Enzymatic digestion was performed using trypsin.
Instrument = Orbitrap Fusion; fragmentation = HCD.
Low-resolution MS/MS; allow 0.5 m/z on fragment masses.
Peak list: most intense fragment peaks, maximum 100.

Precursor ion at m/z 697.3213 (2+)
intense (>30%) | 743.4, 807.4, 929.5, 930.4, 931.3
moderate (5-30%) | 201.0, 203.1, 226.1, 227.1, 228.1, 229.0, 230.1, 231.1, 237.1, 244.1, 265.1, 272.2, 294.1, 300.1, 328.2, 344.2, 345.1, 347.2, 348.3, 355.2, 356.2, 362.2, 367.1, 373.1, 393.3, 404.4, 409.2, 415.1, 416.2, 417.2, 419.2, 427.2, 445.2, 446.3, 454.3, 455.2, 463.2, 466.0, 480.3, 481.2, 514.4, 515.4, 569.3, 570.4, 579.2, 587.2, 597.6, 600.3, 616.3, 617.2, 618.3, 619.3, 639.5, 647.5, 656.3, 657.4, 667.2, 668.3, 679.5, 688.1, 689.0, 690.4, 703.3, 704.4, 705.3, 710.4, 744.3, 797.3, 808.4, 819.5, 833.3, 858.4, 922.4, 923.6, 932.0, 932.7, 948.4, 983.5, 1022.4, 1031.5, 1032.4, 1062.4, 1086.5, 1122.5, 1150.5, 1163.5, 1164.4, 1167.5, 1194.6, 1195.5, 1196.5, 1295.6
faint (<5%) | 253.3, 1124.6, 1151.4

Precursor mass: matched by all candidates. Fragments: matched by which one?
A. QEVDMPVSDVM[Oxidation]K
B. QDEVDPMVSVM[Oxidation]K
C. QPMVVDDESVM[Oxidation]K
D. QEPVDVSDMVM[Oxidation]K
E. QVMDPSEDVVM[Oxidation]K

B, that is, QDEVDPMVSVM[Oxidation]K. Matched fragment ions of the b and y series: 4 for A, 13 for B, 4 for C, 7 for D and 3 for E.

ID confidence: 0.99
Assignments: {"226.1": "b2-H2O", "227.1": "b2-NH3", "244.1": "b2", "294.1": "y2", "356.2": "b3-NH3", "373.1": "b3", "393.3": "y3", "404.4": "y7²⁺", "454.3": "b4-H2O", "455.2": "b4-NH3", "463.2": "y4-NH3", "480.3": "y4", "481.2": "y4 isotope", "579.2": "y5", "587.2": "b5", "656.3": "a6", "667.2": "b6-NH3", "710.4": "y6", "797.3": "b7-H2O", "807.4": "y7", "808.4": "y7 isotope", "922.4": "y8", "923.6": "y8 isotope", "983.5": "b9-H2O", "1150.5": "y10", "1151.4": "y10 isotope"}